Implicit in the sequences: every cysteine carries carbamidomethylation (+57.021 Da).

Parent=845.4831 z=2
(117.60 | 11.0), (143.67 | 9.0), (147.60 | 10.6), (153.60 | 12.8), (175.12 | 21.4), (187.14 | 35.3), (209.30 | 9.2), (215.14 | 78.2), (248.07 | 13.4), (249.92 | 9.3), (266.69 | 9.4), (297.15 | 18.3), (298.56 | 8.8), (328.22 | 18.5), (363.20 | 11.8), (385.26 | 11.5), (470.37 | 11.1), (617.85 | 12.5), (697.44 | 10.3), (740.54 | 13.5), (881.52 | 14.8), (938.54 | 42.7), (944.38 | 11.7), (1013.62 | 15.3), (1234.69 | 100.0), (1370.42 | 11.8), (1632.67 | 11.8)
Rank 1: TLLQPAQGPSPAALGIR - very likely, 90%
Modifications: none | Elemental formula: C75H128N22O22 | Mass error: -3.4 ppm | Bonds covered: 7 of 16 | Species: Nitrospira moscoviensis | Stretches of unproven order: T1-L2, P5-Q7, P9-S10, P11-I16
Fragment ions:
175.12  y1
187.14  a2
215.14  b2
297.15  int QPA
328.22  b3
617.85  y13++
697.44  y7
881.52  y9
938.54  y10
1234.69  y13

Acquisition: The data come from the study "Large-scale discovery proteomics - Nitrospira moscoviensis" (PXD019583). The sample was sourced from Nitrospira moscoviensis. Conditions of this sample: run type: fraction series; strain: M-1; genome: NZ_CP011801.1; material: cells; medium: NOB mineral salts medium with nitrite; setting: membrane bioreactor, steady state; extract: soluble protein fraction, high pH reversed-phase fractionated; fraction: high pH fraction 7. The protease used was trypsin. Data were collected on Q Exactive.